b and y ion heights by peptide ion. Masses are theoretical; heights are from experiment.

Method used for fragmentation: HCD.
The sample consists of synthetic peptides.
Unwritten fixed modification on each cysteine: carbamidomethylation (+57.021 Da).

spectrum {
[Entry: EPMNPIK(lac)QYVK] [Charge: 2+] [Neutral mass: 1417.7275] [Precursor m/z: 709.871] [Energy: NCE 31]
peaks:
* 147.113 ... 75 <y1>
* 227.103 ... 12 <b2>
* 369.213 ... 10 <y5++>
* 409.245 ... 8 <y3>
* 474.282 ... 25 <y7++>
* 531.303 ... 8 <y8++>
* 537.303 ... 22 <y4>
* 587.284 ... 6 <b9++>
* 645.350 ... 6 <y10++>
* 682.323 ... 4 <b6>
* 737.419 ... 15 <y5>
* 850.503 ... 8 <y6>
* 882.439 ... 22 <b7>
* 947.556 ... 100 <y7>
* 1010.498 ... 1 <b8>
* 1061.599 ... 16 <y8>
* 1173.561 ... 5 <b9>
* 1192.639 ... 14 <y9>
}

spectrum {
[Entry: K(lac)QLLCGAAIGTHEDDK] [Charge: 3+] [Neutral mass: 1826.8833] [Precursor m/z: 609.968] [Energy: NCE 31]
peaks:
* 147.113 ... 44 <y1>
* 189.087 ... 1 <y3++>
* 262.140 ... 55 <y2>
* 278.179 ... 3 <b4++>
* 322.138 ... 12 <y5++>
* 329.182 ... 77 <b2>
* 372.662 ... 3 <y6++>
* 377.167 ... 12 <y3>
* 386.705 ... 13 <b6++>
* 401.172 ... 15 <y7++>
* 442.266 ... 47 <b3>
* 457.714 ... 17 <y8++>
* 457.742 ... 1 <b8++>
* 493.233 ... 7 <y9++>
* 506.209 ... 19 <y4>
* 528.751 ... 1 <y10++>
* 555.350 ... 9 <b4>
* 557.262 ... 9 <y11++>
* 643.268 ... 22 <y5>
* 744.316 ... 14 <y6>
* 772.402 ... 4 <b6>
* 783.883 ... 4 <b14++>
* 801.337 ... 100 <y7>
* 843.439 ... 2 <b7>
* 914.421 ... 61 <y8>
* 914.476 ... 1 <b8>
* 985.458 ... 28 <y9>
* 1056.496 ... 8 <y10>
* 1084.582 ... 3 <b10>
* 1113.517 ... 20 <y11>
* 1566.758 ... 1 <b14>
}

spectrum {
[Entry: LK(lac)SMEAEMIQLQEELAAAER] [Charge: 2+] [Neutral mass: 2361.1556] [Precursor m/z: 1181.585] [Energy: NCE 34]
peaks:
* 175.119 ... 100 <y1>
* 314.207 ... 52 <b2>
* 375.199 ... 19 <y3>
* 401.239 ... 30 <b3>
* 446.236 ... 31 <y4>
* 517.273 ... 31 <y5>
* 630.357 ... 17 <y6>
* 888.442 ... 30 <y8>
* 1016.501 ... 44 <y9>
* 1129.585 ... 46 <y10>
* 1257.643 ... 75 <y11>
* 1370.727 ... 65 <y12>
* 1501.768 ... 38 <y13>
* 1630.811 ... 32 <y14>
* 1701.848 ... 18 <y15>
}